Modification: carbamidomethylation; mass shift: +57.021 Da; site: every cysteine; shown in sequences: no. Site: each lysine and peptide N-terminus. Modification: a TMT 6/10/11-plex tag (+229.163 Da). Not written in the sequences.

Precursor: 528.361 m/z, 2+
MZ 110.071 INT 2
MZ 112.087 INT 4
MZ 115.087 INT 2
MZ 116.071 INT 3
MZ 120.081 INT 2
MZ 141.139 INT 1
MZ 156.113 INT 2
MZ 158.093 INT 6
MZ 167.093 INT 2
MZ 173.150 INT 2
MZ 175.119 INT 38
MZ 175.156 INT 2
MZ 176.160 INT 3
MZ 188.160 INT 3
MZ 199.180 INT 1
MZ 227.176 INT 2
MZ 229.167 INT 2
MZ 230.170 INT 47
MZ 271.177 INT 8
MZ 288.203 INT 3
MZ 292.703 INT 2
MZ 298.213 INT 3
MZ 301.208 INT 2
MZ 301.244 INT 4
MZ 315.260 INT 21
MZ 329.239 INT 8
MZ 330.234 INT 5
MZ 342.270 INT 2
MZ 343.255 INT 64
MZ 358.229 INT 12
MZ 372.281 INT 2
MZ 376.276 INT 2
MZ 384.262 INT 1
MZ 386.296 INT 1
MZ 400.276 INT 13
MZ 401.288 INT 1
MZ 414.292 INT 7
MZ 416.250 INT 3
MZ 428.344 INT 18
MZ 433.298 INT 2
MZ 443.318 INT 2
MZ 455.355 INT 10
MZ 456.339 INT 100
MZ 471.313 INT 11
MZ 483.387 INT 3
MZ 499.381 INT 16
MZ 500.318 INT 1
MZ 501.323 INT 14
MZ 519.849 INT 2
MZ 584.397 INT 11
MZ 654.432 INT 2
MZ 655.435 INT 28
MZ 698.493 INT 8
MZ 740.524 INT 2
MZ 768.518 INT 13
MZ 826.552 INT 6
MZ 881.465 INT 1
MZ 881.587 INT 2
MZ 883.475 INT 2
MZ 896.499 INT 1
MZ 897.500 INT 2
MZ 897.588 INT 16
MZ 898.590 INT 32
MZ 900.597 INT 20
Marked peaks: 112.087 Imm-R-NH3, 158.093 y(1)-NH3+, 175.119 y(1)+, 230.170 whole tag, 271.177 y(2)-NH3+, 288.203 y(2)+, 298.213 internal LLA, 330.234 a(1)+, 358.229 b(1)+, 384.262 y(3)-NH3+, 401.288 y(3)+, 443.318 a(2)+, 471.313 b(2)+, 519.849 parent-NH3++, 584.397 b(3)+, 655.435 b(4)+, 698.493 y(6)+, 740.524 a(5)+, 768.518 b(5)+
Proposed peptide: QLLAILR
Confidence: 0.99
Modifications: only the fixed ones; Elemental formula: C46[13C]4H91N12[15N]O11; Monoisotopic mass: 1054.7066 Da; Bond coverage: 6 of 6; Taxon: Synechococcus elongatus; Order taken from the database: none

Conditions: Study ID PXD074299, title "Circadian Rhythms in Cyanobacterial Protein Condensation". Sample from Synechococcus elongatus PCC 7942 = FACHB-805. Sample details: strain: PCC 7942; time: dusk; extract: soluble supernatant fraction. The peptides result from digestion with trypsin. Instrument used: Orbitrap Fusion Lumos. Fragmentation used: HCD.